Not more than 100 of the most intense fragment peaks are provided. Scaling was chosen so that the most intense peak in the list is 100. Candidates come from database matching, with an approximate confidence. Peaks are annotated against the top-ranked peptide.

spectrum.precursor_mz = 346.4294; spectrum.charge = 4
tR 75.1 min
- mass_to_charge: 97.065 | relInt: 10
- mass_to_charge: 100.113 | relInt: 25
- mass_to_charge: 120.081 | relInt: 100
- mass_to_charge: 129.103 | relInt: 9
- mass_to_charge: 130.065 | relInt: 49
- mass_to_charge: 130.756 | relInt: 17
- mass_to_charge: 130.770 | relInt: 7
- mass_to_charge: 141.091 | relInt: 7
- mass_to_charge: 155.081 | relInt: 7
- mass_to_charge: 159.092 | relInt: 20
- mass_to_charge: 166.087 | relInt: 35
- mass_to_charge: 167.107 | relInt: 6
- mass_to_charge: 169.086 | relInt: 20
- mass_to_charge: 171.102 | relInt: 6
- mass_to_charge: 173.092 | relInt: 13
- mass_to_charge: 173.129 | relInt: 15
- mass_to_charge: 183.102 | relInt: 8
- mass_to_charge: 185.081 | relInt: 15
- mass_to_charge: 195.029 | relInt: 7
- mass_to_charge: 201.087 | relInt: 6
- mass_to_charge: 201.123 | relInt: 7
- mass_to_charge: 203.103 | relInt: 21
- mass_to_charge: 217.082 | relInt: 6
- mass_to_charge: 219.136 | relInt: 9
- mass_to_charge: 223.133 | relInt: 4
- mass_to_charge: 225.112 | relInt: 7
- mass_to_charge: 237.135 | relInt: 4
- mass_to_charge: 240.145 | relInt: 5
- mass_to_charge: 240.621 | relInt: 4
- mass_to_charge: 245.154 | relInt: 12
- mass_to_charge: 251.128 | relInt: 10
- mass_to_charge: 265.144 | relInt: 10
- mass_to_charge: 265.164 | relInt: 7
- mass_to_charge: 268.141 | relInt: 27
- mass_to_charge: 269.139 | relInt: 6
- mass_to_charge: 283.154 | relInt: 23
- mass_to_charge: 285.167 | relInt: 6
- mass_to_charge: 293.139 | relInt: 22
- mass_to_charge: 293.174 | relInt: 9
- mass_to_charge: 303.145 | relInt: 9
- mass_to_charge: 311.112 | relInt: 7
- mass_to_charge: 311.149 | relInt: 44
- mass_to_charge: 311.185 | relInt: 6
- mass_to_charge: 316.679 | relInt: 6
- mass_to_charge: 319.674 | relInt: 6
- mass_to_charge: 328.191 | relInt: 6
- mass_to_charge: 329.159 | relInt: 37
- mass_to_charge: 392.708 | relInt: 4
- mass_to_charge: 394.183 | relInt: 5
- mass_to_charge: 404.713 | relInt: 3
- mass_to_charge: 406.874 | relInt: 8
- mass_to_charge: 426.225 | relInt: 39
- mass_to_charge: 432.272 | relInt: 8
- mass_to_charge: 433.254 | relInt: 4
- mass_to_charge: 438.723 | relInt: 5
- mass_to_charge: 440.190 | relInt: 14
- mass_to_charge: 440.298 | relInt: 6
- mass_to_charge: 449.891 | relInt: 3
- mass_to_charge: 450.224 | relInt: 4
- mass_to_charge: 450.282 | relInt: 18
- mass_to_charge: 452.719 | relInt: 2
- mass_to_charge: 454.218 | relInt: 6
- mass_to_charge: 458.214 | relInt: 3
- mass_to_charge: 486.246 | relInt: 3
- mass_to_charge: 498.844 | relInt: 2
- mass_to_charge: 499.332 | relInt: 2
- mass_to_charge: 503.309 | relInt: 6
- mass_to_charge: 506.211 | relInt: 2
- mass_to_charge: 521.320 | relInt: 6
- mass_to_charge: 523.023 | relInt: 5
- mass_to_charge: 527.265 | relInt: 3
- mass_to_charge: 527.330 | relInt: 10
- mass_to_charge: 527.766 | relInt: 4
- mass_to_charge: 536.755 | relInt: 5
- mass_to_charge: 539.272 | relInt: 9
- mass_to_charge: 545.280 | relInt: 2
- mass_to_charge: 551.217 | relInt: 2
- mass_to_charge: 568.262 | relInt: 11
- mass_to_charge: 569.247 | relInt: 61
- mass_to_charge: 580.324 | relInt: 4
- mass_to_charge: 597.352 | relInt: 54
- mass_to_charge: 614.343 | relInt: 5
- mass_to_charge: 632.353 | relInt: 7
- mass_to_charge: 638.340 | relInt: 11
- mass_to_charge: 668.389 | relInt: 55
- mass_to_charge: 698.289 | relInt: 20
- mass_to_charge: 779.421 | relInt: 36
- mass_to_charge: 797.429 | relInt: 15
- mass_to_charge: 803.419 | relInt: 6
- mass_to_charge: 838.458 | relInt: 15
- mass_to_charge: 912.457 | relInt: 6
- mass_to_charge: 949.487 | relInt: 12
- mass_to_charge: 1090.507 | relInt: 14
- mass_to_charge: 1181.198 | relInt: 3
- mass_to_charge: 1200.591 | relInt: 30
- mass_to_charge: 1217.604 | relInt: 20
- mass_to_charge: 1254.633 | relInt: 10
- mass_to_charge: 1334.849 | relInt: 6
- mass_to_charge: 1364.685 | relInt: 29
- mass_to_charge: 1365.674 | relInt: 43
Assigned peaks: {"120.08": "imm F", "159.09": "imm W", "166.09": "y1", "268.14": "b2-17", "285.17": "b2", "432.27": "y3-18", "433.25": "y3-17", "450.28": "y3", "454.22": "b3-17", "458.21": "b7-18^2", "503.31": "int AFRK", "536.76": "b8-17^2", "568.26": "b4-18", "569.25": "b4-17", "580.32": "y4-17", "597.35": "y4", "668.39": "y5", "698.29": "b5-17", "779.42": "y6-18", "797.43": "y6", "912.46": "y7", "1200.59": "b9-17", "1217.60": "b9", "1254.63": "y9"}
Sequences that fit:
  QRWDEAFRKF [0.99]
Calculated monoisotopic mass: 1381.6891 Da | Intensity explained: 41% | Source protein: DNA repair nuclease/redox regulator APEX1 (APEX1, P27695) | Species: Homo sapiens | Stretches of unproven order: R8-K9

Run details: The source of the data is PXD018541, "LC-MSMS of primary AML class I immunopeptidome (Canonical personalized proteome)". The sample was taken from Homo sapiens. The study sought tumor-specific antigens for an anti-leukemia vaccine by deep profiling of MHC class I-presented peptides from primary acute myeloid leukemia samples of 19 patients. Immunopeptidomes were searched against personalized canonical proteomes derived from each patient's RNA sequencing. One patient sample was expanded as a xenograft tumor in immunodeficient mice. Recorded for this sample: material: xenograft tumor from NSG mouse; clinical group: acute myeloid leukemia; extract: MHC class I peptides. Digestion enzyme: none used. Instrument for these spectra: Q Exactive HF.